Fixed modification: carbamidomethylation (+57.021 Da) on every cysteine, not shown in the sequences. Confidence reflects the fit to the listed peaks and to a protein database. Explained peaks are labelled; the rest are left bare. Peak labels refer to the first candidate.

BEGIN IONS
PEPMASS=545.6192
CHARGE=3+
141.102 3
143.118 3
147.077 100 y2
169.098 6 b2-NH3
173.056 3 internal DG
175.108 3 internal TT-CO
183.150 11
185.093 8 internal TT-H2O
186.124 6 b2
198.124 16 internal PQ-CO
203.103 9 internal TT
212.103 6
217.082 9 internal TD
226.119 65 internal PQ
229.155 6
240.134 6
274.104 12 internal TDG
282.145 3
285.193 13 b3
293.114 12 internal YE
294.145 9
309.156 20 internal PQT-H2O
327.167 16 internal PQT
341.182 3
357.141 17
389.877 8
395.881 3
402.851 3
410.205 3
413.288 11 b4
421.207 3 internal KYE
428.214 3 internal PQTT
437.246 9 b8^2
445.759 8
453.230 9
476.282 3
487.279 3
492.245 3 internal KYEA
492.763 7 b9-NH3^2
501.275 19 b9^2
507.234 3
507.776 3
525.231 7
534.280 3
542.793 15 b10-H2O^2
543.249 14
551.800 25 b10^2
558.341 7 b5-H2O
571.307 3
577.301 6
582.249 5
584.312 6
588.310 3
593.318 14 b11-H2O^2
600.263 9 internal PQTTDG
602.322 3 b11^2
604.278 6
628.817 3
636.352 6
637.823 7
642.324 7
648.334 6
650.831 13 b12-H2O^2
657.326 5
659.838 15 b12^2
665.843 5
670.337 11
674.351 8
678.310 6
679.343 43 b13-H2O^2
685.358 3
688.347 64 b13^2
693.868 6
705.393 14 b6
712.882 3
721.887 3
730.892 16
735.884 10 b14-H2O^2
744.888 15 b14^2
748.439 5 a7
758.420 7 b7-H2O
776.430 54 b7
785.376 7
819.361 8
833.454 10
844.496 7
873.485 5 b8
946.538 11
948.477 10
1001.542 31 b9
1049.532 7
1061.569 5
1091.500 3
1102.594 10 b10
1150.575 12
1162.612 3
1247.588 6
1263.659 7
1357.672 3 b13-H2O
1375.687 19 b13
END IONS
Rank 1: KGVKYEAPQTTDGLAG (near certain)
Mods: none | Molecular formula: C71H115N19O25 | Calculated monoisotopic mass: 1633.8312 Da | Mass error: +2.8 ppm | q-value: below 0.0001 | Source protein: Target of Myb1 membrane trafficking protein (Tom1, O88746) | Neutral mass: 1633.836 Da

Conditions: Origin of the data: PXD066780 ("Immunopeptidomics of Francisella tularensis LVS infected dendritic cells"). Data were acquired on peptides that had not been treated with a protease. Measurements were performed with Q Exactive as the instrument.